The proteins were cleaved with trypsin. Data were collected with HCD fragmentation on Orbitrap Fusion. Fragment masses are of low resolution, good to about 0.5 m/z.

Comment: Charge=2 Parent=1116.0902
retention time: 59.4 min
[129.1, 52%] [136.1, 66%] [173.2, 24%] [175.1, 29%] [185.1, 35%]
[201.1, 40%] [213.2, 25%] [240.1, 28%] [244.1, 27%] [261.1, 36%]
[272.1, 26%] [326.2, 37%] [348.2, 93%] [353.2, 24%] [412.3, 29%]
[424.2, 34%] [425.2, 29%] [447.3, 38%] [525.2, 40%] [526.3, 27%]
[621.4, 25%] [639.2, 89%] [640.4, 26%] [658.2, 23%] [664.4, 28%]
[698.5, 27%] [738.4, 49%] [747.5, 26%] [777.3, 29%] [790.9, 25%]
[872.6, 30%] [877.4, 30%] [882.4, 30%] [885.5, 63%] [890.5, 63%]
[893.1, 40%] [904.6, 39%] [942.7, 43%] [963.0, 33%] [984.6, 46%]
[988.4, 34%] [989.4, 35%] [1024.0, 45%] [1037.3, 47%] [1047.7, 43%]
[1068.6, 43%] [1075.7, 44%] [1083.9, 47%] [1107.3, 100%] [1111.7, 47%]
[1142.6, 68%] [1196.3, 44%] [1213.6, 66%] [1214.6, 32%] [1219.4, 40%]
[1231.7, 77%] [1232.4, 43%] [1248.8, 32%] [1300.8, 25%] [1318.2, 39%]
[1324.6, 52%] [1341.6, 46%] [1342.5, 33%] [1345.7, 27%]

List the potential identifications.
ALYVSDKLQAGTVFVNTYNK
Certainty: very strong

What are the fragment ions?
mz,ion
261.1,y2
424.2,y3
525.2,y4
639.2,y5
738.4,y6
885.5,y7
984.6,y8
1142.6,y10
1213.6,y11
1341.6,y12
893.1,y16 2+
942.7,y17 2+
1024.0,y18 2+
185.1,b2
348.2,b3
447.3,b4
777.3,b7
890.5,b8
747.5,b14 2+
904.6,b17 2+
129.1,y1-H2O
244.1,y2-NH3
621.4,a6 or y5-H2O
1107.3,parent-H2O 2+
136.1,imm. Y
1214.6,y11 13C
1342.5,y12 13C

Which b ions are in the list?
b2, b3, b4, b7, b8, b14 and b17.

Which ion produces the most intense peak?
The peak at m/z 1107.3 belongs to parent-H2O 2+, i.e. the whole peptide after loss of water.